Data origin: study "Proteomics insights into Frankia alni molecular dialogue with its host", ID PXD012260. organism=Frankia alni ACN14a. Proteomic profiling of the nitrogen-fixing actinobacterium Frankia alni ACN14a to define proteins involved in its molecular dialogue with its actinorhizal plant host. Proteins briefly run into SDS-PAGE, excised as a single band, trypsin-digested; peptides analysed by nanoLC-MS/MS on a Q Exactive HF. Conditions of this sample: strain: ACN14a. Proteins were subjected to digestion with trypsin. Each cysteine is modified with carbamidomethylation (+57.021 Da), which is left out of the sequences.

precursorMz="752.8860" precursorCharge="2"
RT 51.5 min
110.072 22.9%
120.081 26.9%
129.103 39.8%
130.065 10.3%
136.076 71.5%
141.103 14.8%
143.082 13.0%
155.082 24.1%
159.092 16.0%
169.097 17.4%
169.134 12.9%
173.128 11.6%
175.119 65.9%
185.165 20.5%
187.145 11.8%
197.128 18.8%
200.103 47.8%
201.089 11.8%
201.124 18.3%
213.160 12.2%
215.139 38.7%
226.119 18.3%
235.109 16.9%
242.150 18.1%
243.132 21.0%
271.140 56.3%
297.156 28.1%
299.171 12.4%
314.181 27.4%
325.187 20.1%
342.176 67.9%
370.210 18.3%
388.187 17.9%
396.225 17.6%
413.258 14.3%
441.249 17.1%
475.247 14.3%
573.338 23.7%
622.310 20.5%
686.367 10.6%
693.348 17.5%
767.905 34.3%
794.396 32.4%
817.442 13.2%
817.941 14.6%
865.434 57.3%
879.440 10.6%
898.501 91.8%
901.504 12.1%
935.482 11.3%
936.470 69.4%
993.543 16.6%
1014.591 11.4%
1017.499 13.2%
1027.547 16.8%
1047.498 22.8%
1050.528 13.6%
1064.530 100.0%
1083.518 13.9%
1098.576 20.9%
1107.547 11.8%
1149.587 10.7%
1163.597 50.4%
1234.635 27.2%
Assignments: 175.119 = y1; 475.247 = y3; 622.310 = y4; 693.348 = y5; 794.396 = y6; 865.434 = y7; 936.470 = y8; 1064.530 = y9; 1163.597 = y10; 1234.635 = y11; 200.103 = b3; 271.140 = b4; 342.176 = b5; 441.249 = b6; 1047.498 = y9-NH3; 314.181 = a5; 143.082 = int. AA; 242.150 = int. AAV; 299.171 = int. AVQ; 370.210 = int. AAVQ; 120.081 = Imm-F; 159.092 = Imm-W
Proposed sequence: AGAAAVQAATAFWNR (confidence 99%)
PTMs: none
Elemental formula: C67H101N21O19
Calculated mass: 1503.7583 Da
Matched intensity: 48%
Bond coverage: 11 of 14
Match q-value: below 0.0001
Residues the ladder does not order: A1-A3, W13-N14